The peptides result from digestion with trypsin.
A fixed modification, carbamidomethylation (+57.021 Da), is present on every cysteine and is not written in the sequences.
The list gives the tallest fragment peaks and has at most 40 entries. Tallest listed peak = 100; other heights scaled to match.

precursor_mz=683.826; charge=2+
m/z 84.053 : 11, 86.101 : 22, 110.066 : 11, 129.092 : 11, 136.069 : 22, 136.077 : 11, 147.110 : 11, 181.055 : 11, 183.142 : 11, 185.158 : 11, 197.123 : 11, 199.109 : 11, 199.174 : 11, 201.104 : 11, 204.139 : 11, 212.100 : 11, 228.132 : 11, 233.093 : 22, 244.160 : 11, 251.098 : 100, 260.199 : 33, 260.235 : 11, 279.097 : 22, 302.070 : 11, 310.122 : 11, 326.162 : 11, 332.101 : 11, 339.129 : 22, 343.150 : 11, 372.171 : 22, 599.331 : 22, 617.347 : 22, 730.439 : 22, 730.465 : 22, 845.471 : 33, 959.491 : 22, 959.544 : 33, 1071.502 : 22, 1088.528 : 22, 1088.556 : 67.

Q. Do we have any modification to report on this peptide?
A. Negative.

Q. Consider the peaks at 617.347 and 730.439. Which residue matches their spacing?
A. Subtraction gives 113.092, which matches the residue mass of leucine or isoleucine (L/I) (113.084).

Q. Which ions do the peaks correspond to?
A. 136.077 -> immonium Y; 251.098 -> a2; 260.199 -> y2; 279.097 -> b2; 599.331 -> y5-H2O; 617.347 -> y5; 730.439 -> y6; 845.471 -> y7; 959.491 -> y8; 1071.502 -> y9-NH3; 1088.556 -> y9

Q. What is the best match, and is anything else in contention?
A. DYENDLEEVLK
Confidence: 0.99
Other possibilities: none in contention